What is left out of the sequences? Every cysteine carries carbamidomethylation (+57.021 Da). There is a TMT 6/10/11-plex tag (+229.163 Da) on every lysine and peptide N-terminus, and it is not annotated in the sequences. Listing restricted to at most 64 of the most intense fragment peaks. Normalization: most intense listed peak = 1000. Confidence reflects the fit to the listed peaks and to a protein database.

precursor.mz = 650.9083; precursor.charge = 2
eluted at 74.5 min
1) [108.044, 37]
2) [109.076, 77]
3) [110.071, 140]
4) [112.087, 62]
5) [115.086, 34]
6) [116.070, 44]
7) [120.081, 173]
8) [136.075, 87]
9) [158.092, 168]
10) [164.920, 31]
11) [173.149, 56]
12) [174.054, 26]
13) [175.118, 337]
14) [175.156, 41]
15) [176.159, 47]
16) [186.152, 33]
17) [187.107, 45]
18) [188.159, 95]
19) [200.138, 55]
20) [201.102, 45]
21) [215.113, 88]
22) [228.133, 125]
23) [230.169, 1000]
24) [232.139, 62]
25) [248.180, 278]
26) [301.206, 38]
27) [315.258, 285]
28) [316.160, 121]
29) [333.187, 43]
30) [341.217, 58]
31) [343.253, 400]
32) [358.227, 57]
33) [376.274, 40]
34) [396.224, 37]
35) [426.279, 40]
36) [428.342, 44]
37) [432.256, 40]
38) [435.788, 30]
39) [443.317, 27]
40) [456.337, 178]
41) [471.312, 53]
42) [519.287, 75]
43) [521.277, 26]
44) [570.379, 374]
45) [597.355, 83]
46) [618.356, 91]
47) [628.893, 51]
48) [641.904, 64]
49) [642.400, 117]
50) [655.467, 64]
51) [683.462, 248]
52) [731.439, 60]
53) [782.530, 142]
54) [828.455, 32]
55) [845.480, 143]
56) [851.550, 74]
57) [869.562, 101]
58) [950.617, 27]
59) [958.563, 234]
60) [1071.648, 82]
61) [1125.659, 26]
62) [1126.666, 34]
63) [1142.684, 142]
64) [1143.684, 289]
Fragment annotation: 175.118: y1; 232.139: y2; 333.187: y3; 432.256: y4; 519.287: y5; 618.356: y6; 731.439: y7; 845.480: y8; 958.563: y9; 343.253: b1; 456.337: b2; 570.379: b3; 683.462: b4; 782.530: b5; 869.562: b6; 158.092: y1-NH3; 215.113: y2-NH3; 316.160: y3-NH3; 828.455: y8-NH3; 851.550: b6-H2O; 950.617: b7-H2O; 315.258: a1; 428.342: a2; 655.467: a4; 641.904: prec-H2O²⁺; 642.400: prec-NH3²⁺; 187.107: VS internal; 200.138: LN-CO internal; 228.133: LN internal; 341.217: LNI internal; 112.087: R-NH3 immonium; 230.169: cleaved tag
Candidate sequences:
1. LLNIVSVTGR (99%)
PTMs: only the fixed ones; Elemental formula: C55[13C]4H106N15[15N]O16; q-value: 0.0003

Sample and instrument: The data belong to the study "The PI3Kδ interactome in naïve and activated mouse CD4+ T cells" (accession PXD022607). Species: Mus musculus. Experimental condition: material: CD4+ T cell blasts; extract: streptavidin affinity purification; mixed: p110δ-AviTag vs control pull-down, unstimulated vs TCR-stimulated. The digestion used trypsin. The instrument was Q Exactive Plus, and the fragmentation method was HCD.